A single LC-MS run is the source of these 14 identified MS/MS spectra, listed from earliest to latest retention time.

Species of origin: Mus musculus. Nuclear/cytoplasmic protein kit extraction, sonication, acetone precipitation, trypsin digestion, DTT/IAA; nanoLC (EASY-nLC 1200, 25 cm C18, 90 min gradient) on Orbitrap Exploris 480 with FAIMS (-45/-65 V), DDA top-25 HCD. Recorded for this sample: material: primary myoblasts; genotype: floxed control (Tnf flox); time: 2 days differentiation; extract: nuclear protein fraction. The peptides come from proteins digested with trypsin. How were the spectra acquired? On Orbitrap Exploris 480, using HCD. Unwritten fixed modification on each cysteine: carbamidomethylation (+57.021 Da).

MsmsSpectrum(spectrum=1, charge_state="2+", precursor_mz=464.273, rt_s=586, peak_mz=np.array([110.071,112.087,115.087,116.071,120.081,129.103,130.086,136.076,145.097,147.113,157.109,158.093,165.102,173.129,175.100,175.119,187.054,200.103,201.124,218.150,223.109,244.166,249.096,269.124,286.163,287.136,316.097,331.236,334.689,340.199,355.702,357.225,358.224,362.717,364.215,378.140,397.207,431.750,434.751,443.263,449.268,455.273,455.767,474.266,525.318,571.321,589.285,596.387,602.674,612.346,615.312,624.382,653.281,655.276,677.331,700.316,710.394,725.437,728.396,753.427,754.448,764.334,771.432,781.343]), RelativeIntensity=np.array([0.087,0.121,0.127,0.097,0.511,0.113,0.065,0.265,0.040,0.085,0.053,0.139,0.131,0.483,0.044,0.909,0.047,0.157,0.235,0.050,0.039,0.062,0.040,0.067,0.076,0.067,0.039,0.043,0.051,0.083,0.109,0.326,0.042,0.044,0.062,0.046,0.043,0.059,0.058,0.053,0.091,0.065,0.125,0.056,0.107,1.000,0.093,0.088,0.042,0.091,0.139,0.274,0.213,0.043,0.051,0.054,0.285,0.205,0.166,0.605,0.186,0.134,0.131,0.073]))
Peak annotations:
* 175.12 = y1 +R
* 474.27 = y4 +AVE
* 571.32 = y5 +P
* 286.16 = y5^2+
* 364.22 = y6^2+ +R
* 201.12 = b2 +SL
* 357.23 = b3 +R
* 525.32 = b5 +PA
* 624.38 = b6 +V
* 753.43 = b7 +E
* 157.11 = y1-H2O
* 158.09 = y1-NH3
* 287.14 = y2-NH3
* 710.39 = y6-NH3
* 355.70 = y6-NH3^2+
* 340.20 = b3-NH3
* 173.13 = a2
* 596.39 = a6
* 455.27 = precursor-H2O^2+
* 397.21 = int(PAVE)
* 112.09 = R-NH3 immonium
Assignment: SLRPAVER (0.99)
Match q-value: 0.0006

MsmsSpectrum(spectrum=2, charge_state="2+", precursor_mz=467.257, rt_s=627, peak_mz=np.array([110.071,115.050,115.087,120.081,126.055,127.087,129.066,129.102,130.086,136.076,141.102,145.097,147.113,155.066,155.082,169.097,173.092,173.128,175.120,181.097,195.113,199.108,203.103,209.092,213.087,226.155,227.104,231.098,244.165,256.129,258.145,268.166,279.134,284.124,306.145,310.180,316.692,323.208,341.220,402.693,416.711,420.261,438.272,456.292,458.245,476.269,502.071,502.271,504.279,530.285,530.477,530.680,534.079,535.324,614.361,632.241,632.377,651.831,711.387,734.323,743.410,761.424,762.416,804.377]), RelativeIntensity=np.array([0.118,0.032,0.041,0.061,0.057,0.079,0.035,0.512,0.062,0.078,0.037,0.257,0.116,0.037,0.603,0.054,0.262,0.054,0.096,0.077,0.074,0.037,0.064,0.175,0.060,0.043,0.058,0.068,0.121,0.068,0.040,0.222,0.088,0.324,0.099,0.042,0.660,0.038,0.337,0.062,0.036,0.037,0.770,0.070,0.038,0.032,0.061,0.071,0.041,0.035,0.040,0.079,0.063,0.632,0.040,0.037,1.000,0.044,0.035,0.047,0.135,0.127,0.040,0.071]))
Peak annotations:
* 147.11 = y1 +K
* 244.17 = y2 +P
* 341.22 = y3 +P
* 438.27 = y4 +P
* 535.32 = y5 +P
* 268.17 = y5^2+
* 632.38 = y6 +P
* 316.69 = y6^2+
* 761.42 = y7 +E
* 173.09 = b2 +AT
* 129.10 = y1-H2O
* 130.09 = y1-NH3
* 226.16 = y2-H2O
* 323.21 = y3-H2O
* 420.26 = y4-H2O
* 743.41 = y7-H2O
* 155.08 = b2-H2O
* 284.12 = b3-H2O
* 145.10 = a2
* 195.11 = int(PP)
* 199.11 = int(EP-CO)
* 203.10 = int(TE-CO)
* 209.09 = int(EP-H2O)
* 213.09 = int(TE-H2O)
* 227.10 = int(EP)
* 231.10 = int(TE)
Assignment: ATEPPPPPK (0.99)
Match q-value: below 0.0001

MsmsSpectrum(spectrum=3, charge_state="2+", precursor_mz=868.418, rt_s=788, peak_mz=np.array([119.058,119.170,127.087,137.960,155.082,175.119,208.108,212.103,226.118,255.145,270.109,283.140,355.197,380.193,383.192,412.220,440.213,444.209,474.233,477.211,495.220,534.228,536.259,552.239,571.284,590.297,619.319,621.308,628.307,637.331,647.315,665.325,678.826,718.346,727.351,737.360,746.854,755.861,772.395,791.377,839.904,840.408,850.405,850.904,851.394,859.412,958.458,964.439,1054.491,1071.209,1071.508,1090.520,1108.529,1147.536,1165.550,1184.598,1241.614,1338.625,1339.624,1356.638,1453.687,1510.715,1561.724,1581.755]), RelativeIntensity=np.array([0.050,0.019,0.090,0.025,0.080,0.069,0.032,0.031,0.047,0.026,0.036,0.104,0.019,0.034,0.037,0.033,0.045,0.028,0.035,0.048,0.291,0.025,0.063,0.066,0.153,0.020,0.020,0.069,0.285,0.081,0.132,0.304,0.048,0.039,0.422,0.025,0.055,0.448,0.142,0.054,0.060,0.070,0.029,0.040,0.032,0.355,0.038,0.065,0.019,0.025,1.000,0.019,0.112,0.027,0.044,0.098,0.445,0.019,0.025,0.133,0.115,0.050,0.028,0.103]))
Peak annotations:
* 175.12 = y1 +R
* 1108.53 = y10
* 1165.55 = y11 +G
* 571.28 = b5
* 628.31 = b6 +G
* 1561.72 = b15
* 1090.52 = y10-H2O
* 1147.54 = y11-H2O
* 859.41 = precursor-H2O^2+
Assignment: QNKAEGLGM[Oxidation]VTEEGTR (0.90)
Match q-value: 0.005

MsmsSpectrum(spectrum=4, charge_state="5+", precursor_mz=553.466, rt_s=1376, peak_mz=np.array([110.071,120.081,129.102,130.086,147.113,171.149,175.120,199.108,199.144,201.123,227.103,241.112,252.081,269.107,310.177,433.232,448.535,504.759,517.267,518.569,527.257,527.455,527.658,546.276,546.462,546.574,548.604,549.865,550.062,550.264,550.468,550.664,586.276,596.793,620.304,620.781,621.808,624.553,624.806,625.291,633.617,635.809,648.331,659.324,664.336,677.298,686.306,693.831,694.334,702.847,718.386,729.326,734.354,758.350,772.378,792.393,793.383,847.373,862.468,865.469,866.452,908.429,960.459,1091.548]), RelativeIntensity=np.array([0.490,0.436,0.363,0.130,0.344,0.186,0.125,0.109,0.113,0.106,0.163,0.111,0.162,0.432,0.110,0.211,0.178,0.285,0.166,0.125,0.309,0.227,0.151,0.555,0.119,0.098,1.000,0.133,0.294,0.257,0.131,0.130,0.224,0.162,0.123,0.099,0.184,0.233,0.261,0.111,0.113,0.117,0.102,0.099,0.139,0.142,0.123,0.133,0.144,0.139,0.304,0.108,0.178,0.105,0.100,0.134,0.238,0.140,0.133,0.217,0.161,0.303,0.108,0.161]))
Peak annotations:
* 147.11 = y1 +K
* 310.18 = y2 +Y
* 718.39 = y6
* 865.47 = y7 +F
* 433.23 = y7^2+
* 1091.55 = y9 +PE
* 546.28 = y9^2+
* 596.79 = y10^2+ +T
* 527.26 = y23^5+
* 269.11 = b2 +MH
* 686.31 = b12^2+
* 633.62 = b17^3+
* 129.10 = y1-H2O
* 130.09 = y1-NH3
* 677.30 = b12-H2O^2+
* 241.11 = a2
* 549.87 = precursor-H2O^5+
* 550.06 = precursor-NH3^5+
* 110.07 = H immonium
* 120.08 = F immonium
* 527.46 = y23^5+ isotope
* 527.66 = y23^5+ 2nd isotope
* 550.26 = precursor-NH3^5+ isotope
* 550.47 = precursor-NH3^5+ 2nd isotope
* 550.66 = precursor-NH3^5+ 3rd isotope
Assignment: MHSSTVEHSHTHLSTPEFGTHLYK (0.90)
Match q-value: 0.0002

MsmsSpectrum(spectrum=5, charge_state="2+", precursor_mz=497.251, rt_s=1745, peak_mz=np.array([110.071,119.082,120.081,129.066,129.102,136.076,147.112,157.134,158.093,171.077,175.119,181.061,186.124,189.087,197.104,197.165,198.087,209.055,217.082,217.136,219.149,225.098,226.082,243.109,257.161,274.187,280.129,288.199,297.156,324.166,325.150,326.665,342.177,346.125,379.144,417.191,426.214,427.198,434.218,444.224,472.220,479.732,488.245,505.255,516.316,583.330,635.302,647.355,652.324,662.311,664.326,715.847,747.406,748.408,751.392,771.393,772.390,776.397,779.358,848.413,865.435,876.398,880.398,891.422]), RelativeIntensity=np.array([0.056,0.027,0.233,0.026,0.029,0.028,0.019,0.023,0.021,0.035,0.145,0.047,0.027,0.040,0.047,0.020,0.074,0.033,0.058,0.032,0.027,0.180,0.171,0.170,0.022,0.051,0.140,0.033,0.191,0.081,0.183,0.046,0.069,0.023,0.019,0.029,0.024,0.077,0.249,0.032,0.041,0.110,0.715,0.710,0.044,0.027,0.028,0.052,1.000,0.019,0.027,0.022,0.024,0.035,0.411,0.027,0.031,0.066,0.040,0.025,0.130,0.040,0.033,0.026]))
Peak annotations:
* 175.12 = y1 +R
* 274.19 = y2 +V
* 434.22 = y3 +C
* 505.26 = y4 +A
* 652.32 = y5 +F
* 326.67 = y5^2+
* 751.39 = y6 +V
* 865.44 = y7 +N
* 243.11 = b2 +QN
* 342.18 = b3 +V
* 158.09 = y1-NH3
* 257.16 = y2-NH3
* 417.19 = y3-NH3
* 635.30 = y5-NH3
* 848.41 = y7-NH3
* 225.10 = b2-H2O
* 226.08 = b2-NH3
* 324.17 = b3-H2O
* 325.15 = b3-NH3
* 472.22 = b4-NH3
* 488.25 = precursor-H2O^2+
* 379.14 = int(FAC)
* 120.08 = F immonium
Assignment: QNVFACVR (0.99)
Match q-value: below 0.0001

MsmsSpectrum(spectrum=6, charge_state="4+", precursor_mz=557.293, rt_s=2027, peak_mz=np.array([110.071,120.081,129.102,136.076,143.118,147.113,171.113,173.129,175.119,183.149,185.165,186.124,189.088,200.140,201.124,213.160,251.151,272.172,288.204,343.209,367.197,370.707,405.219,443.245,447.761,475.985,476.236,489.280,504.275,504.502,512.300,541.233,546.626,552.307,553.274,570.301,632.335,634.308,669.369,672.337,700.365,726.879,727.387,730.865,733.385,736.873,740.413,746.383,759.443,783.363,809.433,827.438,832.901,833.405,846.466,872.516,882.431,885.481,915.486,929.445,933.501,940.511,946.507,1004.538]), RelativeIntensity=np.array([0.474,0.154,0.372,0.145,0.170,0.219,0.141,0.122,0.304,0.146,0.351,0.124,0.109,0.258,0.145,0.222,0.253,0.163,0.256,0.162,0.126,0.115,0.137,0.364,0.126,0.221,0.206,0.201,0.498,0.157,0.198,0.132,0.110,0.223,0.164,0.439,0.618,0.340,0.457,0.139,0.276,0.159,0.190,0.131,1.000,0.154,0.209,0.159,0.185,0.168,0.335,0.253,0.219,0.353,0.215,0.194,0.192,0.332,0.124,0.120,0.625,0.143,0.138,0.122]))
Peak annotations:
* 175.12 = y1 +R
* 288.20 = y2 +L
* 512.30 = y4 +SH
* 783.36 = y13^2+
* 832.90 = y14^2+ +V
* 882.43 = y15^2+ +V
* 634.31 = y16^3+ +H
* 475.99 = y16^4+
* 213.16 = b2 +VI
* 736.87 = b13^2+
* 185.17 = a2
* 110.07 = H immonium
* 476.24 = y16^4+ isotope
* 833.41 = y14^2+ isotope
Assignment: VIIHVVAQCHEEGLESHLR (0.99)
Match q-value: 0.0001

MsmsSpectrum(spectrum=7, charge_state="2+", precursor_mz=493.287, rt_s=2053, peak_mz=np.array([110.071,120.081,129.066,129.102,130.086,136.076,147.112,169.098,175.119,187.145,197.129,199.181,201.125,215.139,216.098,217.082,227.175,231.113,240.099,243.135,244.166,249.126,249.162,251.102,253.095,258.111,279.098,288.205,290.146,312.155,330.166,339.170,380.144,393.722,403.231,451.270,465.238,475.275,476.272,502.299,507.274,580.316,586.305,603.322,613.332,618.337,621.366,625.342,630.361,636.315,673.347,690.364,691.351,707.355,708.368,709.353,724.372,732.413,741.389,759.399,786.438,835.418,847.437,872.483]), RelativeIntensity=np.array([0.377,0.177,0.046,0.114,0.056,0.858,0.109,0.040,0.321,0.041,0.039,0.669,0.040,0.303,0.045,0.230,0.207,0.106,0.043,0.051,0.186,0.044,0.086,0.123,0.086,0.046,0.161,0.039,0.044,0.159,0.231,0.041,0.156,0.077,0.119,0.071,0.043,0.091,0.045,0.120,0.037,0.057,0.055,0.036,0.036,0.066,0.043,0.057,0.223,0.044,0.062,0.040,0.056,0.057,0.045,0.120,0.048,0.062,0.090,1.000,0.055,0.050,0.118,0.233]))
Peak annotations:
* 175.12 = y1 +R
* 290.15 = y2 +D
* 403.23 = y3 +L
* 502.30 = y4 +V
* 630.36 = y5 +Q
* 759.40 = y6 +E
* 872.48 = y7 +I
* 227.18 = b2 +II
* 613.33 = y5-NH3
* 741.39 = y6-H2O
* 199.18 = a2
Assignment: IIEQVLDR (0.99)
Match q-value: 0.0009

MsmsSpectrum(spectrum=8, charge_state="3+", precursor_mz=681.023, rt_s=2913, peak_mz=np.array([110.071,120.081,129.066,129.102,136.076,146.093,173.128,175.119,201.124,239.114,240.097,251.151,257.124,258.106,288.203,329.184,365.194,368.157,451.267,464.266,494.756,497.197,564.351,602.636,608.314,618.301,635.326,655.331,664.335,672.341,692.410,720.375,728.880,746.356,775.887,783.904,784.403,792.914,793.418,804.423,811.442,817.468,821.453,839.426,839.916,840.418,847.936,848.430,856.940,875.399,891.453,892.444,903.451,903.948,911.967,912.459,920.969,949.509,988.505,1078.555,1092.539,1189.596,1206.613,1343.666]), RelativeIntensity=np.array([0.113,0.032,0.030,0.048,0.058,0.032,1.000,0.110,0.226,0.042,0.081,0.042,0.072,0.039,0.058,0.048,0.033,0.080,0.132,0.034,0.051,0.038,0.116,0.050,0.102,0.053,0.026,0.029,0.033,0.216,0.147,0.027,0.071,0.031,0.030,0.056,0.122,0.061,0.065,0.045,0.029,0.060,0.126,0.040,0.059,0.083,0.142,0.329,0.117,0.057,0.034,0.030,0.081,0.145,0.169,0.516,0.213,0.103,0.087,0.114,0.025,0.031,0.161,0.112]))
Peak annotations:
* 175.12 = y1 +R
* 288.20 = y2 +L
* 451.27 = y3 +Y
* 564.35 = y4 +L
* 692.41 = y5 +Q
* 821.45 = y6 +E
* 949.51 = y7 +Q
* 1078.56 = y8 +E
* 1206.61 = y9 +Q
* 1343.67 = y10 +H
* 672.34 = y10^2+
* 728.88 = y11^2+ +L
* 792.91 = y12^2+ +Q
* 856.94 = y13^2+ +Q
* 920.97 = y14^2+ +Q
* 201.12 = b2 +SL
* 329.18 = b3 +Q
* 1092.54 = b9
* 804.42 = y6-NH3
* 1189.60 = y9-NH3
* 720.38 = y11-NH3^2+
* 783.90 = y12-H2O^2+
* 784.40 = y12-NH3^2+
* 847.94 = y13-H2O^2+
* 848.43 = y13-NH3^2+
* 911.97 = y14-H2O^2+
* 912.46 = y14-NH3^2+
* 173.13 = a2
* 240.10 = int(QE-H2O)
* 251.15 = int(LH)
* 257.12 = int(QQ)
* 258.11 = int(QE)
* 110.07 = H immonium
* 136.08 = Y immonium
* 793.42 = y12^2+ isotope
Assignment: SLQQQLHQEQEQLYLR (0.99)
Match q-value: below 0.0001
Likely also present: NLHVVFTMNPSSEGLKDR/3 at m/z 682.02, with b3 365.19, b4 464.27, b7 811.44, y8 891.45, y9 988.51

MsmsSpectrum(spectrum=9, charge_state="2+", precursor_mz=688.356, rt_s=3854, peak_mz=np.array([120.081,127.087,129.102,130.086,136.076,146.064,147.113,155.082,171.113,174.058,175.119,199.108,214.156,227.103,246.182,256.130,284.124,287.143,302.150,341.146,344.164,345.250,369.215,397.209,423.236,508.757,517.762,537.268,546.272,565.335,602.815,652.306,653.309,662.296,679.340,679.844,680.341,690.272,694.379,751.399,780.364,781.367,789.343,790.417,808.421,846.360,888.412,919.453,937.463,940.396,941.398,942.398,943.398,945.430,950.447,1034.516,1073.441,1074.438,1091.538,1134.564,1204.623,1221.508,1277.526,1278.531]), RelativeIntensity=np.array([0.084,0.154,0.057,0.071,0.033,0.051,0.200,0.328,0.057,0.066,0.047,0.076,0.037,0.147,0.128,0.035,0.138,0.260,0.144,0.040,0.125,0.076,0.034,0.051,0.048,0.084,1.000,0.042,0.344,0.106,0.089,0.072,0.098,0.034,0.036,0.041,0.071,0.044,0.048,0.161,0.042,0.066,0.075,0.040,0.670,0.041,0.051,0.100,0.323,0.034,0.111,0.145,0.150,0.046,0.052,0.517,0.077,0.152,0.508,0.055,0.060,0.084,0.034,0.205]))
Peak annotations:
* 147.11 = y1 +K
* 790.42 = y6
* 950.45 = y7 +C
* 1134.56 = y9 +AL
* 129.10 = y1-H2O
* 130.09 = y1-NH3
* 214.16 = a2
* 679.34 = precursor-H2O^2+
* 679.84 = precursor-NH3^2+
Assignment: QLALCLQCLEK (0.90)
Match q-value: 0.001

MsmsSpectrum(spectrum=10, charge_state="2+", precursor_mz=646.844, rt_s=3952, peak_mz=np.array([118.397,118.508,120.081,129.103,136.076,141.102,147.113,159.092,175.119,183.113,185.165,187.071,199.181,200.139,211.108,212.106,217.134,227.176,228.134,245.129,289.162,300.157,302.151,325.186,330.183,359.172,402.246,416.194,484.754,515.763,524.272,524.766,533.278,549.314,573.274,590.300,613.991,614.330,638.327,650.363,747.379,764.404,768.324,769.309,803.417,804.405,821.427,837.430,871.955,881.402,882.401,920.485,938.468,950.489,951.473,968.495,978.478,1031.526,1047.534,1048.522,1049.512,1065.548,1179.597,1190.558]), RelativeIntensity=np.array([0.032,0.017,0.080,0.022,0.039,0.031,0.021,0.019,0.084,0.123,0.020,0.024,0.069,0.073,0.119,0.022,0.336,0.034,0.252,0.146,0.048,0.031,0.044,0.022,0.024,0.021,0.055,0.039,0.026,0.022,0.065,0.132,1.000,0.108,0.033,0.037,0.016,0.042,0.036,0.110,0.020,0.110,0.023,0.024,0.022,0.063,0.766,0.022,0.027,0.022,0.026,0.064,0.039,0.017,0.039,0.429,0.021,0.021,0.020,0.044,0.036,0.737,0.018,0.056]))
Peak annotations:
* 175.12 = y1 +R
* 289.16 = y2 +N
* 402.25 = y3 +L
* 549.31 = y4 +F
* 650.36 = y5 +T
* 764.40 = y6 +N
* 821.43 = y7 +G
* 968.50 = y8 +F
* 484.75 = y8^2+
* 1065.55 = y9 +P
* 533.28 = y9^2+
* 1179.60 = y10 +N
* 590.30 = y10^2+
* 228.13 = b2 +LN
* 325.19 = b3 +P
* 747.38 = y6-NH3
* 803.42 = y7-H2O
* 804.41 = y7-NH3
* 950.49 = y8-H2O
* 951.47 = y8-NH3
* 1047.53 = y9-H2O
* 1048.52 = y9-NH3
* 524.27 = y9-H2O^2+
* 524.77 = y9-NH3^2+
* 211.11 = b2-NH3
* 200.14 = a2
* 638.33 = precursor-NH3^2+
* 217.13 = int(PF-CO)
* 245.13 = int(PF)
* 302.15 = int(PFG)
* 359.17 = int(NPF)
* 416.19 = int(NPFG)
* 120.08 = F immonium
Assignment: LNPFGNTFLNR (0.99)
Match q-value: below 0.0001

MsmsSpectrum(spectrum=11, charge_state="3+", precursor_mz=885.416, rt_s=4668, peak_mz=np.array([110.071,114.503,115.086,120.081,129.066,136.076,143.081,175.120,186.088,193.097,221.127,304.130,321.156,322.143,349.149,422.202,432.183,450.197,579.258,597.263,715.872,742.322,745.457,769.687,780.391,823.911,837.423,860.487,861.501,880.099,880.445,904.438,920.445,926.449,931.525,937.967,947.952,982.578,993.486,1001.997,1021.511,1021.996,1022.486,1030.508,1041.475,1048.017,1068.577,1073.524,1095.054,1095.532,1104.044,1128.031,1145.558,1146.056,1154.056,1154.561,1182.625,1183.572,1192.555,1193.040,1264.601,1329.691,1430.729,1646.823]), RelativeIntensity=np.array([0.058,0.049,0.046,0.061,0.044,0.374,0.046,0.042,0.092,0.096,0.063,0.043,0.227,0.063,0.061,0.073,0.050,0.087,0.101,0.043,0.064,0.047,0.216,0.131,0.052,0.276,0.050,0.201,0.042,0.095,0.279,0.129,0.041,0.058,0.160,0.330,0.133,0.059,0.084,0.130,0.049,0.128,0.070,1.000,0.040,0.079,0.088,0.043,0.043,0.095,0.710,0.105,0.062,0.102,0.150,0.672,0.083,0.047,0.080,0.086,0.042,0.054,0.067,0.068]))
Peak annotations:
* 579.26 = y5
* 742.32 = y6 +Y
* 926.45 = y8 +AL
* 1073.52 = y9 +F
* 904.44 = y15^2+
* 947.95 = y16^2+ +S
* 1048.02 = y18^2+ +SI
* 1128.03 = y19^2+ +C
* 1192.56 = y20^2+ +E
* 143.08 = b2 +AA
* 115.09 = a2
* 110.07 = H immonium
* 120.08 = F immonium
* 136.08 = Y immonium
Assignment: AAQECSISPLCHNLFALYDESTK (0.90)
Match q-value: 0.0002

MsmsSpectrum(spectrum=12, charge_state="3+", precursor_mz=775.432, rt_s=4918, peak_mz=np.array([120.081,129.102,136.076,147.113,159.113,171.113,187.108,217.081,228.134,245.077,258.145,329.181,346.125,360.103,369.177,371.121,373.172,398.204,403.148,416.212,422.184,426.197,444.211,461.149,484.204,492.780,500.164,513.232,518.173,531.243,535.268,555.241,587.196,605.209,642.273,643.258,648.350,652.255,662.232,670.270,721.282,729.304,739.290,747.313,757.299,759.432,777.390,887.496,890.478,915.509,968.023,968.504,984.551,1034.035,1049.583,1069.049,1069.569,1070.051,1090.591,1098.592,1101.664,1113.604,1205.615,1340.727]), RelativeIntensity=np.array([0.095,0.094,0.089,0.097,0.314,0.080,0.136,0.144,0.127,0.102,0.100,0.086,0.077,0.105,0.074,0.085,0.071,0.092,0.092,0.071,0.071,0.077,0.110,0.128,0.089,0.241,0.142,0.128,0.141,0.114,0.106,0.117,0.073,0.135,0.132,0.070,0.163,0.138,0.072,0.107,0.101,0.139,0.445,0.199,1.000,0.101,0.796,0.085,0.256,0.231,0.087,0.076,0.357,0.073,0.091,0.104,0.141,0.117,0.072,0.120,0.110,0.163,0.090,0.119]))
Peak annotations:
* 147.11 = y1 +K
* 759.43 = y6
* 887.50 = y7 +Q
* 984.55 = y8 +P
* 492.78 = y8^2+
* 1098.59 = y9 +N
* 228.13 = b2 +LN
* 648.35 = b5 +YTR
* 915.51 = b8 +PGL
* 1113.60 = b10 +PT
* 1340.73 = b12 +LN
* 129.10 = y1-H2O
* 136.08 = Y immonium
Assignment: LNYTRPGLPTLNPQLLEAWK (0.90)
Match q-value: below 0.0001

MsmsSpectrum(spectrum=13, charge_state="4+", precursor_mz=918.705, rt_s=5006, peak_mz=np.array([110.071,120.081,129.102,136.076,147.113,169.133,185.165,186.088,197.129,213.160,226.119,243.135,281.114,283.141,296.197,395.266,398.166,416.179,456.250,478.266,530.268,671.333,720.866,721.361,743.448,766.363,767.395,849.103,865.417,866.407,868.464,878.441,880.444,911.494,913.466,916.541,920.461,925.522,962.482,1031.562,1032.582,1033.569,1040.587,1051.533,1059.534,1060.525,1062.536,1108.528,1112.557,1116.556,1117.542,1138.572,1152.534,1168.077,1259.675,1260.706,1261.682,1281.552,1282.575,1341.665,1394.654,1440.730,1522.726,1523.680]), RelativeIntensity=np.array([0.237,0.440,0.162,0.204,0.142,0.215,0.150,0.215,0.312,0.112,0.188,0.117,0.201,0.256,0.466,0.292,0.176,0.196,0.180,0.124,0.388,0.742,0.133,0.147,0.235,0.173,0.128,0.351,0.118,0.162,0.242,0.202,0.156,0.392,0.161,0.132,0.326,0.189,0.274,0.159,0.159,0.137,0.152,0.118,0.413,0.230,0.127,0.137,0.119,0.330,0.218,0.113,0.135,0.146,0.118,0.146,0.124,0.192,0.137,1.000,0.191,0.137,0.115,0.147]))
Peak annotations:
* 147.11 = y1 +K
* 478.27 = y4 +PSF
* 766.36 = y6 +QC
* 865.42 = y7 +V
* 962.48 = y8 +P
* 1059.53 = y9 +P
* 530.27 = y9^2+
* 1116.56 = y10 +G
* 1341.67 = y12 +PQ
* 671.33 = y12^2+
* 1440.73 = y13 +V
* 720.87 = y13^2+
* 868.46 = y16^2+ +PVV
* 186.09 = b2 +GQ
* 416.18 = b4 +TE
* 1152.53 = b11
* 1281.55 = b12 +E
* 1394.65 = b13 +L
* 1523.68 = b14 +E
* 129.10 = y1-H2O
* 398.17 = b4-H2O
* 169.13 = int(PV-CO)
* 197.13 = int(PV)
* 226.12 = int(QP)
* 243.14 = int(IE)
* 283.14 = int(GQP)
* 296.20 = int(PVV)
* 395.27 = int(PVVV)
* 120.08 = F immonium
* 721.36 = y13^2+ isotope
Assignment: GQTEPDPAQDIELELDGQPVVVPQGPPVQCPSFK (0.90)
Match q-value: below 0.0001

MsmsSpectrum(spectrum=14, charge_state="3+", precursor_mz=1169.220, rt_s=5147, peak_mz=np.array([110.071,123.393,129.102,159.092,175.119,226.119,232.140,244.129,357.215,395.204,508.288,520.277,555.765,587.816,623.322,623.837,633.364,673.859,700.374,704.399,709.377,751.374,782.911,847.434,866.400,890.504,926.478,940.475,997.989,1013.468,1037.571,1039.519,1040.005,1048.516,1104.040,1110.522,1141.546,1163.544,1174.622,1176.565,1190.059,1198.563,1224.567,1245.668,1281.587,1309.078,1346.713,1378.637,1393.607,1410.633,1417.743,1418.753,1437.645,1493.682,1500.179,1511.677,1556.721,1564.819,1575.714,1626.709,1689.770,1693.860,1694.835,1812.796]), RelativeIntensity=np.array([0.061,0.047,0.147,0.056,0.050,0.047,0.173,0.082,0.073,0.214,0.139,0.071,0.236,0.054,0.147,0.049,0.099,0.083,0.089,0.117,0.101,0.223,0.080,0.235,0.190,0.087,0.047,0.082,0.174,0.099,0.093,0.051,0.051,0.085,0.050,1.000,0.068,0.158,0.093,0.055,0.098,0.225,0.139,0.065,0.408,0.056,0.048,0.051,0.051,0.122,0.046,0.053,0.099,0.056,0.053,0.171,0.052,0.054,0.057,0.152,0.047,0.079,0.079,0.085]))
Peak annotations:
* 175.12 = y1 +R
* 232.14 = y2 +G
* 395.20 = y3 +Y
* 508.29 = y4 +I
* 623.32 = y5 +D
* 751.37 = y6 +Q
* 866.40 = y7 +D
* 1013.47 = y8 +F
* 1110.52 = y9 +P
* 555.77 = y9^2+
* 1224.57 = y10 +N
* 1281.59 = y11 +G
* 1410.63 = y12 +E
* 1511.68 = y13 +T
* 1626.71 = y14 +D
* 1812.80 = y15 +W
* 1493.68 = y26^2+
* 244.13 = b2 +KD
* 357.22 = b3 +L
* 520.28 = b4 +Y
* 633.36 = b5 +L
* 704.40 = b6 +A
* 890.50 = b8 +SV
* 1037.57 = b9 +F
* 1174.62 = b10 +H
* 587.82 = b10^2+
* 1245.67 = b11 +A
* 1346.71 = b12 +T
* 673.86 = b12^2+
* 1417.74 = b13 +A
* 709.38 = b13^2+
* 1564.82 = b14 +F
* 782.91 = b14^2+
* 1693.86 = b15 +E
* 847.43 = b15^2+
* 940.48 = b16^2+ +W
* 997.99 = b17^2+ +D
* 1048.52 = b18^2+ +T
* 1141.55 = b20^2+ +EG
* 1198.56 = b21^2+ +N
* 1393.61 = y12-NH3
* 226.12 = b2-H2O
* 700.37 = b13-H2O^2+
* 1040.01 = b18-NH3^2+
* 1190.06 = b21-NH3^2+
* 1163.54 = precursor-NH3^3+
* 110.07 = H immonium
* 159.09 = W immonium
* 1418.75 = b13 isotope
Assignment: KDLYLASVFHATAFEWDTEGNPFDQDIYGR (0.99)
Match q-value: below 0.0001